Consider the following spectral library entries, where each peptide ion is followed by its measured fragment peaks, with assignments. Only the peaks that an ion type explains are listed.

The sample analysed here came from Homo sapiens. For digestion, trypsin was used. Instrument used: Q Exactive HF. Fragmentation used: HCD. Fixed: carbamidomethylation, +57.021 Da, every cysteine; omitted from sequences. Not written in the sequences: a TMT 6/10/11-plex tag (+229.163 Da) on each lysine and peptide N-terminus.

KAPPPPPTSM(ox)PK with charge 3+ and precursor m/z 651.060
230.170 62 tag ion
294.218 12 b1 2+
329.736 34 b2 2+
376.276 15 y1
378.263 100 b3 2+
426.789 11 b4 2+
473.329 50 y2
556.366 8 y3-CH4SO
587.429 23 b1
630.470 5 a2
643.399 11 y4-CH4SO
658.466 20 b2
744.444 9 y5-CH4SO
841.498 27 y6-CH4SO
905.499 6 y6
938.551 29 y7-CH4SO
1035.603 8 y8-CH4SO
Match probability: 99%

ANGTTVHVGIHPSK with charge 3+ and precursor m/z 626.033
110.072 100 H immonium
209.140 3 internal-VH-CO
230.170 20 tag ion
235.119 7 internal-HP
237.135 5 internal-VH
273.212 2 a1
280.684 4 y3 2+
294.156 3 internal-HVG
301.207 3 b1
308.172 3 internal-GIH
322.151 1 internal-HPS
340.208 5 y4-H2O 2+
349.213 4 y4 2+
376.276 18 y1
415.251 2 b2
445.297 5 y2-H2O
455.751 28 b7 2+
463.308 18 y2
472.272 2 b3
505.285 6 b8 2+
533.796 16 b9 2+
542.349 3 y3-H2O
545.325 2 a4
552.330 1 y8 2+
555.309 2 b4-H2O
560.361 79 y3
573.320 9 b4
646.373 5 a5
656.356 11 b5-H2O
674.367 37 b5
679.409 4 y4-H2O
697.420 4 y4
745.440 12 a6
755.424 10 b6-H2O
773.435 52 b6
867.525 6 y6
882.500 4 a7
910.494 10 b7
966.594 2 y7
1009.564 2 b8
1066.586 6 b9
Match probability: 99%

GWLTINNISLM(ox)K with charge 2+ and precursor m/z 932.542
159.092 6 W immonium
230.170 100 tag ion
259.197 5 a1
287.191 24 b1
376.276 34 y1
445.276 24 a2
459.313 22 y2-CH4SO
473.271 32 b2
558.359 10 a3
572.397 9 y3-CH4SO
586.356 25 b3
659.430 21 y4-CH4SO
669.391 9 b4-H2O
687.403 29 b4
772.487 3 a5
772.516 4 y5-CH4SO
782.475 3 b5-H2O
800.486 12 b5
886.562 7 y6-CH4SO
900.544 19 parent-CH4SO 2+
914.529 14 b6
1000.596 11 y7-CH4SO
1028.573 17 b7
1113.678 4 y8-CH4SO
1141.656 7 b8
1210.680 3 b9-H2O
1214.728 6 y9-CH4SO
1228.686 6 b9
Match probability: 99%

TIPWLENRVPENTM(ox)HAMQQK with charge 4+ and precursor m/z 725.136
110.072 100 H immonium
230.170 58 tag ion
303.223 5 a1
331.218 22 b1
376.276 34 y1
416.307 8 a2
444.302 36 b2
487.308 7 y2-NH3
504.334 19 y2
615.366 12 y3-NH3
620.356 11 b8 2+
632.393 17 y3
669.890 10 b9 2+
727.434 12 b4
763.433 28 y4
782.938 10 b11 2+
834.469 17 y5
839.959 16 b12 2+
881.477 7 b13-H2O 2+
881.979 9 b13-H2O 2+ 13C
890.484 16 b13 2+
Match probability: 99%